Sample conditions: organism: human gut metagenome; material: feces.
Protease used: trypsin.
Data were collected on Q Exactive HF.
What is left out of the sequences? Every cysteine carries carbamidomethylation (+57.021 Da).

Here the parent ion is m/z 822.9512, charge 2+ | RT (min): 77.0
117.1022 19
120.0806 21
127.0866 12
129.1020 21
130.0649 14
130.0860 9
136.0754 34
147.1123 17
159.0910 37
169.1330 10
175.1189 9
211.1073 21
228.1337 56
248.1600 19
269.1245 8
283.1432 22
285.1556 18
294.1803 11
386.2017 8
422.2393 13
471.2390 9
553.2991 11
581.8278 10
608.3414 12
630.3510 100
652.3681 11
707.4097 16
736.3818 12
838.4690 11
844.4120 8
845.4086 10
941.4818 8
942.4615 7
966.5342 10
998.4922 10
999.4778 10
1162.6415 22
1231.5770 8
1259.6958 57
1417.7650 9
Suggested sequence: VQGTPPVQSVVFSATK
Probability: 0.99
PTMs: none; Error: -0.3 ppm; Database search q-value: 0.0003; Observed mass: 1643.888 Da; Order not fixed by the main ion series: V1-Q2, P6-V7, S9-V10, F12-A14
Ions assigned: {"120.0806": "immonium F", "129.1020": "y(1)-18", "130.0860": "y(1)-17", "147.1123": "y(1)", "211.1073": "b(2)-17", "228.1337": "b(2)", "248.1600": "y(2)", "285.1556": "b(3)", "294.1803": "internal PPV", "386.2017": "b(4)", "422.2393": "internal PPVQ", "553.2991": "y(5)", "581.8278": "y(11)(2+)", "608.3414": "internal PPVQSV", "630.3510": "y(12)(2+)", "652.3681": "y(6)", "838.4690": "y(8)", "966.5342": "y(9)", "1162.6415": "y(11)", "1259.6958": "y(12)", "1417.7650": "y(14)"}